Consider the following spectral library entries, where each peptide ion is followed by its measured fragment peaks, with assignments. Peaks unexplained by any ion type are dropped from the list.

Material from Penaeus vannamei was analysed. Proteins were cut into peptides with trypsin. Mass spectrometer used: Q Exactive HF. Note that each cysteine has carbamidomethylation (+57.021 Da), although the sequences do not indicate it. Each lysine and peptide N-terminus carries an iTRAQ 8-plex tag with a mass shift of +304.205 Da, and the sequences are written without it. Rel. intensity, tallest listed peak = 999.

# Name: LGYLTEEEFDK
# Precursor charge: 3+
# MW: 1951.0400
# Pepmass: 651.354
451.317 999 y1
638.382 641 b3
566.345 563 y2
751.465 412 b4
418.298 388 b1
102.056 381 imm. E
713.412 367 y3
475.317 361 b2
136.076 350 imm. Y
305.210 274 cleaved tag
834.506 180 b5-H2O
610.387 158 a3
981.556 149 b6
852.514 136 b5
1110.597 136 b7
842.454 130 y4
1239.649 81 b8
971.502 74 y5
360.141 74 int TEE
Confidence: 0.99

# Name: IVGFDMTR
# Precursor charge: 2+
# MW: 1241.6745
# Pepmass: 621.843
418.293 999 b1
175.119 954 y1
407.206 858 y3
825.392 846 y7
726.323 619 y6
836.479 225 b5
390.300 209 a1
517.360 186 b2
158.093 162 y1-NH3
259.140 142 y2-NH3
276.166 138 y2
522.230 113 y4
Confidence: 0.99

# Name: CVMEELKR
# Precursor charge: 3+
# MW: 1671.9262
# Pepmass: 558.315
175.119 999 y1
465.241 464 b1
425.276 456 y4²⁺
604.853 386 y7²⁺
360.754 370 y3²⁺
564.307 336 b2
104.053 316 imm. M
555.319 293 y6²⁺
824.393 251 b4
695.353 221 b3
953.439 187 b5
102.055 160 imm. E
489.795 156 y5²⁺
133.043 155 imm. C(cam)
Confidence: 0.99